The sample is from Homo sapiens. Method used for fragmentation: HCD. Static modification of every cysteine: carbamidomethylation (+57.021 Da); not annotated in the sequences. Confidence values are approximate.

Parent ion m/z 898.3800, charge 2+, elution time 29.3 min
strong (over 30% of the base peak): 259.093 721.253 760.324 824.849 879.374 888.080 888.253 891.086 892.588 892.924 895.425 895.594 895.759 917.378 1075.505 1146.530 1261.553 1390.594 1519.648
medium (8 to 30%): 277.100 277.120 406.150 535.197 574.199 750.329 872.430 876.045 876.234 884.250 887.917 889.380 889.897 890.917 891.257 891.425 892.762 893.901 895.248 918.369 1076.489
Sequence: FEEESKEPVADEEEE (prob. 90%)
Mods: none
Theoretical neutral mass: 1794.7319 Da
Explained intensity: 51%
Protein match: Methylosome subunit pICln (CLNS1A, P54105)
Position in protein: 86-100
Measured neutral mass: 1794.745 Da
Ions assigned:
- y2-18, 259.093
- y2, 277.100
- b2, 277.120
- y3, 406.150
- b4, 535.197
- y6, 721.253
- b6, 750.329
- b13^2, 760.324
- b14^2, 824.849
- b7, 879.374
- parent-18^2, 889.380
- y8, 917.378
- b9, 1075.505
- b10, 1146.530
- b11, 1261.553
- b12, 1390.594
- b13, 1519.648